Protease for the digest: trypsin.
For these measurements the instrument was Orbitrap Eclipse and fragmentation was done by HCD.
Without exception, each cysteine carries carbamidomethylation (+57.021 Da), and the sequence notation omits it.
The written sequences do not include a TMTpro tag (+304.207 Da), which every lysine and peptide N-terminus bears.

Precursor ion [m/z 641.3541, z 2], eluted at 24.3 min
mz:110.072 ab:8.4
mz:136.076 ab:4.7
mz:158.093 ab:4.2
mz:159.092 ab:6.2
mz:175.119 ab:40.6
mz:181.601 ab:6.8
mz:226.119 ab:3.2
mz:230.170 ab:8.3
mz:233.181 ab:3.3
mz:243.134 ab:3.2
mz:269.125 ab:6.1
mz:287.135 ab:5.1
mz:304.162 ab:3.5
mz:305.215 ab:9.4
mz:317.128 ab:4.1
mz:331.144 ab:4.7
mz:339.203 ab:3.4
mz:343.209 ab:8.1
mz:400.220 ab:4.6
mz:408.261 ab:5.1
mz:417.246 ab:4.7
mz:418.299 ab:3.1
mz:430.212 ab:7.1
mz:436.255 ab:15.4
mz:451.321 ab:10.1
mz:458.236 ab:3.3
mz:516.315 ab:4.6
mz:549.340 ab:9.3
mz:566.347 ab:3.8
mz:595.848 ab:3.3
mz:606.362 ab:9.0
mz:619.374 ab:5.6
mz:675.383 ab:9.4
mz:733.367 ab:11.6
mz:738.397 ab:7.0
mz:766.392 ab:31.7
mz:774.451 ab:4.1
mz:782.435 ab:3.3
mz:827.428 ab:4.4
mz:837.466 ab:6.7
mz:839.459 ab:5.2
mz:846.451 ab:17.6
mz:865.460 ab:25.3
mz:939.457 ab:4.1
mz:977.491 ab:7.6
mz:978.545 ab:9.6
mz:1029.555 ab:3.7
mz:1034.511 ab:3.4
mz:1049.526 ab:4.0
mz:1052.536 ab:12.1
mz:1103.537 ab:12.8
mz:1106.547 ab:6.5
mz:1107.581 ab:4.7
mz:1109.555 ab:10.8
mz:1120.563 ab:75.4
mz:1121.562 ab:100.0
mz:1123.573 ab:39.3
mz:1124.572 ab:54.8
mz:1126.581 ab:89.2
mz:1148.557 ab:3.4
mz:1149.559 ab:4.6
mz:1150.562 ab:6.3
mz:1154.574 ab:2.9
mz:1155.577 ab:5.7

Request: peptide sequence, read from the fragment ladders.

The precursor at m/z 641.3541 with charge 2+ has a neutral mass of 1280.694 Da.

y ladder, starting at 19.018 for water plus a proton, read from the C-terminus:
y1 175.119: +156.101 = R
y2 304.162: +129.043 = E
y3 417.246: +113.084 = L/I
y4 516.315: +99.069 = V
y6 733.367: +217.052 = a gap, perhaps C(+57.02) + G
y7 846.451: +113.084 = L/I
MH+ exceeds the last y ion by 435.25, corresponding to M with the terminal +304.21

b series (read from the N-terminus; start 1.007, a proton):
b1 436.255: +435.248 = M with the terminal +304.21
b2 549.340: +113.085 = L/I
b3 606.362: +57.022 = G
b4 766.392: +160.030 = C(+57.02)
b5 865.460: +99.068 = V
b6 978.545: +113.085 = L/I
b7 1107.581: +129.036 = E
Difference between MH+ less water and the last b ion: 156.11 = R

The matching sequence is MLGCVIER, which has a calculated mass of 1280.691 Da. Telling L from I takes more than these masses.

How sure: high
Peak labels: 158.09 -> y1-NH3; 175.12 -> y1; 287.14 -> y2-NH3; 304.16 -> y2; 305.22 -> cleaved tag; 317.13 -> GCV internal; 331.14 -> LGC internal; 400.22 -> y3-NH3; 408.26 -> a1; 417.25 -> y3; 430.21 -> LGCV internal; 436.26 -> b1; 516.32 -> y4; 549.34 -> b2; 606.36 -> b3; 733.37 -> y6; 738.40 -> a4; 766.39 -> b4; 837.47 -> a5; 846.45 -> y7; 865.46 -> b5; 978.55 -> b6; 1107.58 -> b7